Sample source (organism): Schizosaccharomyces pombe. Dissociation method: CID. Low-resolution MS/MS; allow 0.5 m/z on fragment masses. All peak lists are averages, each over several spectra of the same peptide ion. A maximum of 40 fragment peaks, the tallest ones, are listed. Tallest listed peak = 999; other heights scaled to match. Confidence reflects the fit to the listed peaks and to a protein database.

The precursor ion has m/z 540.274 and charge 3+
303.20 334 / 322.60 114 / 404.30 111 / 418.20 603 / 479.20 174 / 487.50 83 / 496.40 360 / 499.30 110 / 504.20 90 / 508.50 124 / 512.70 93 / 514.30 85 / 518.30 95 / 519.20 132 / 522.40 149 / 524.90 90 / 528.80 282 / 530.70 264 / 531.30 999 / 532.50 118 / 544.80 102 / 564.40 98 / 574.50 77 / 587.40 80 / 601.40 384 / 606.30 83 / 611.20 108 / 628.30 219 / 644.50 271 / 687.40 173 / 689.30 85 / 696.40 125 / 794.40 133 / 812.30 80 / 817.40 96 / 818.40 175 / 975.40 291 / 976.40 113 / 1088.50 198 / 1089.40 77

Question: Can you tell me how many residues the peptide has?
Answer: Its length is 14 residues.

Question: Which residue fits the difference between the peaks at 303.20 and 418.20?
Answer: The match is aspartate (D): gap 115.00, residue mass 115.03.

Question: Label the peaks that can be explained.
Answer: [(303.20, "y2+"), (418.20, "y3+"), (531.30, "y4+"), (644.50, "y5+"), (404.30, "y6++"), (496.40, "y8++"), (696.40, "y12++"), (499.30, "b5+"), (628.30, "b6+"), (812.30, "b8+"), (975.40, "b9+"), (1088.50, "b10+"), (544.80, "b10++"), (601.40, "b11++"), (514.30, "y4-NH3+"), (587.40, "y10-H2O++"), (687.40, "y12-H2O++"), (611.20, "b6-NH3+"), (794.40, "b8-H2O+"), (479.20, "b9-H2O++"), (976.40, "b9+ iso1"), (1089.40, "b10+ iso1")]

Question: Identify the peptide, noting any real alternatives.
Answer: LNAEAEPSYLLDQR
Conf.: near certain

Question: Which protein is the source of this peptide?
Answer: Probable asparagine--tRNA ligase, cytoplasmic (nrs1, O94567), residues 239 to 252.

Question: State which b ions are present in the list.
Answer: b5, b6, b8, b9, b10 and b11.

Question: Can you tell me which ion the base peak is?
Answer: Ion: y4+. m/z: 531.30. Corresponds to the last 4 residues (LDQR), charge 1+.